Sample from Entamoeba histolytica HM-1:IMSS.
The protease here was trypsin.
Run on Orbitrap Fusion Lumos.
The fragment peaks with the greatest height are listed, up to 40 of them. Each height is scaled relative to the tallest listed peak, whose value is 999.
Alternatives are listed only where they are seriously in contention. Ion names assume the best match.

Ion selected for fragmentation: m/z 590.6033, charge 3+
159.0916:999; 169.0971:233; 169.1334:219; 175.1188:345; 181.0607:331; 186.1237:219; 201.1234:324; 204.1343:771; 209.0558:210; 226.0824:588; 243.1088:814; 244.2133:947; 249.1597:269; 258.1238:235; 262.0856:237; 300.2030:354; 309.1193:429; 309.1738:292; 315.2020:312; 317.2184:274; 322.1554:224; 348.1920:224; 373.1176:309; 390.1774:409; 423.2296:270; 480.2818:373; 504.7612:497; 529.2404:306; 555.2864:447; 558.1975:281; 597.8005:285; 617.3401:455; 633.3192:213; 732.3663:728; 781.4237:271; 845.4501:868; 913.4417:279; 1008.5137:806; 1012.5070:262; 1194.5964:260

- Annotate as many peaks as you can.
  204.1343  y2
317.2184  y3
480.2818  y4
617.3401  y5
309.1738  y5 2+
732.3663  y6
845.4501  y7
423.2296  y7 2+
1008.5137  y8
504.7612  y8 2+
1194.5964  y9
597.8005  y9 2+
633.3192  y10 2+
186.1237  y2-H2O
226.0824  b2-H2O
373.1176  b3-H2O
558.1975  b5-H2O
258.1238  int(AW)
262.0856  int(NM(ox))
529.2404  int(YLDH)
159.0916  imm W

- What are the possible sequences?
    ENM(ox)NAWYLDHYLGK (near certain)

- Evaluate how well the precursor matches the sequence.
  The calculated m/z equals 590.6032; accordingly, the error equals +0.1 ppm.